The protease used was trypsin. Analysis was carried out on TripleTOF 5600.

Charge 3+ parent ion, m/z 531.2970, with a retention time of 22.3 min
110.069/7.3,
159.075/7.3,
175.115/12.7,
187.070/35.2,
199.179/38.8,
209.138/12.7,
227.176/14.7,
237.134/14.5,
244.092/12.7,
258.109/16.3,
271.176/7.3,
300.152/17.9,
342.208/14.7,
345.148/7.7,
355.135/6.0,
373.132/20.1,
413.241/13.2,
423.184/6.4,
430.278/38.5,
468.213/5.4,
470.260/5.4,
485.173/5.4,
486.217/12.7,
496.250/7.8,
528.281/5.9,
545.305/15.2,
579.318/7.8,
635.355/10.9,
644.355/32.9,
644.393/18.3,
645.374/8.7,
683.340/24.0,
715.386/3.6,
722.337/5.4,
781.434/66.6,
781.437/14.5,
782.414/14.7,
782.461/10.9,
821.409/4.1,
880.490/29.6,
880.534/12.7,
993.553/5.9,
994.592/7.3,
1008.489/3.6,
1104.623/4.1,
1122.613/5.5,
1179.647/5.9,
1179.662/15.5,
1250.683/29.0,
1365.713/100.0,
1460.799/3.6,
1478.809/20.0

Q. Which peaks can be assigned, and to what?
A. y1 +R = 175.115; y4 +AAL = 430.278; y5 +D = 545.305; y6 +V = 644.355; y7 +H = 781.434; y8 +V = 880.490; y10 +EL = 1122.613; y11 +G = 1179.647; y12 +A = 1250.683; y13 +D = 1365.713; y14 +L = 1478.809; b2 +LL = 227.176; b3 +D = 342.208; b4 +A = 413.241; b5 +G = 470.260; y2-NH3 = 271.176; y5-NH3 = 528.281; y10-H2O = 1104.623; y14-H2O = 1460.799; a2 = 199.179; int(DA-CO) = 159.075; int(DA) = 187.070; int(VH-CO) = 209.138; int(VH) = 237.134; int(DAG) = 244.092; int(AGE) = 258.109; int(LDA) = 300.152; int(DAGE) = 373.132; Imm-H = 110.069

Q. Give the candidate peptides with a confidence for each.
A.
  LLDAGELVHVDAALR, probability 0.99